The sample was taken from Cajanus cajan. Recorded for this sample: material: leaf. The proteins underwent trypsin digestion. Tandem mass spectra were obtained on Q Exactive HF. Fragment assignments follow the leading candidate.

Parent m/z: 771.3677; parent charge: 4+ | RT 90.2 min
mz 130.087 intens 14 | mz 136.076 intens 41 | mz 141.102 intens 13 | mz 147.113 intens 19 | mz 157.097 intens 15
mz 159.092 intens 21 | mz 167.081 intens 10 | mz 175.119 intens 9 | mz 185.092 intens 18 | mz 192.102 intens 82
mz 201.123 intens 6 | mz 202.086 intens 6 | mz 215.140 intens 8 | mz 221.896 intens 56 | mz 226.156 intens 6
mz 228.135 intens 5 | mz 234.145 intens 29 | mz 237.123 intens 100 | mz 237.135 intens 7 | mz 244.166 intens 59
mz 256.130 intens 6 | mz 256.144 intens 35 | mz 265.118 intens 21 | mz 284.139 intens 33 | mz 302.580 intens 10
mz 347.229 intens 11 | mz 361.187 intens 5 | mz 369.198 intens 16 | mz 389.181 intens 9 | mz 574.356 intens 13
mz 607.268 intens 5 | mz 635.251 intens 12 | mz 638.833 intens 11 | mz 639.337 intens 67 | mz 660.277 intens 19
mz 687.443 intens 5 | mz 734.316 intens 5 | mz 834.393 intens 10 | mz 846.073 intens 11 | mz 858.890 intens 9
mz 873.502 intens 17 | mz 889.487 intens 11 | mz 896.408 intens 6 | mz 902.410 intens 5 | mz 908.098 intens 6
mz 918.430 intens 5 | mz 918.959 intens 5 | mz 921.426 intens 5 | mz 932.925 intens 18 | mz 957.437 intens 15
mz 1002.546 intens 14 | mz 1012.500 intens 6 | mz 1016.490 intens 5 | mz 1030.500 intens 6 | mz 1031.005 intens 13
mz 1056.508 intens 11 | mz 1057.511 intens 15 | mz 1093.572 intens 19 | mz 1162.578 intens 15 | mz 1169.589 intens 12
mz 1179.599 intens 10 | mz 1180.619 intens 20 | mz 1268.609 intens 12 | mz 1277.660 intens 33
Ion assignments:
237.123: a2
136.076: Y immonium
234.145: y2
265.118: b2
159.092: W immonium
660.277: internal PWFND
147.113: y1
873.502: y8
1162.578: y10
130.087: y1-NH3
1002.546: y9
1031.005: y18(2+) iso1
574.356: y5
347.229: y3
1030.500: y18(2+)
687.443: y6
What it could be:
- YTPWFNDVHSTEVSD[Methyl]KC[Carbamidomethyl]EDALNLLSK (doubtful, 20%)
- YTPWFNDVHSTE[Methyl]VSDKC[Carbamidomethyl]EDALNLLSK (doubtful, 5%)
- YTPWFNDVHSTEVSDK[Methyl]C[Carbamidomethyl]EDALNLLSK (doubtful, 5%)
- something unlisted (leaning, 70%)
The site of the modification is ambiguous.
Measured neutral mass: 3081.442 Da